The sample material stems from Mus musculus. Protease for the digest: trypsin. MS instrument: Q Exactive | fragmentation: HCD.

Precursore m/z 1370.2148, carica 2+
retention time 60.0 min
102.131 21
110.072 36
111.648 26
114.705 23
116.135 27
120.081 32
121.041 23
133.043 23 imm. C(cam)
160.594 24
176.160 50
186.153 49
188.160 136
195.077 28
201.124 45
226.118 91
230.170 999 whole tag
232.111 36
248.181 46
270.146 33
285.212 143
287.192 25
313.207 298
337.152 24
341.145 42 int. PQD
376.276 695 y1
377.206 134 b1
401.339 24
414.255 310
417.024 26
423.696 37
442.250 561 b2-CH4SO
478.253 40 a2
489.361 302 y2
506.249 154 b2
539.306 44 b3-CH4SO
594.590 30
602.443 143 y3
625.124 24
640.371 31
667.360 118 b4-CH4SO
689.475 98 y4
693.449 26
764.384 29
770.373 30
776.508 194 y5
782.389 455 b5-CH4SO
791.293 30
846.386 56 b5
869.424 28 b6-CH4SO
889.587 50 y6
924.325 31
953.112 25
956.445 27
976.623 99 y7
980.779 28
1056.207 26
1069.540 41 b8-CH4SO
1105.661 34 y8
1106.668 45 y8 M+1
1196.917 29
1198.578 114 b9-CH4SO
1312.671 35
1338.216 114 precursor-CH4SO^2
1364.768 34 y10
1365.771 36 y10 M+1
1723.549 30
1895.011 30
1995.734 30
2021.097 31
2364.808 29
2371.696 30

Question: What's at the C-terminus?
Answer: Lysine, K.

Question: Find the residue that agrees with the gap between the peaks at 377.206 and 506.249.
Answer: The spacing comes out at 129.043. That corresponds to glutamate (E), residue mass 129.043.

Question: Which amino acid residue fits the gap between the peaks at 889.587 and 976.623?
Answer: Delta = 87.036; match: serine (S) (residue mass 87.032).

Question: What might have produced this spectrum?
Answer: [+229.1629]-M[+15.9949]EPQDSSLEIC[+57.0215]VESLSSLLK[+229.1629] 99%

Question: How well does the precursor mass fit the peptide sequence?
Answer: Calculated m/z 1370.2135 implies an error of +1.0 ppm.

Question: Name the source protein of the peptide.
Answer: E3 ubiquitin-protein ligase HECTD1 (Hectd1, Q69ZR2), residues 177 to 196.

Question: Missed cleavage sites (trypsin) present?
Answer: None were missed.

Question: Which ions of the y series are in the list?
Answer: y1, y2, y3, y4, y5, y6, y7, y8 and y10.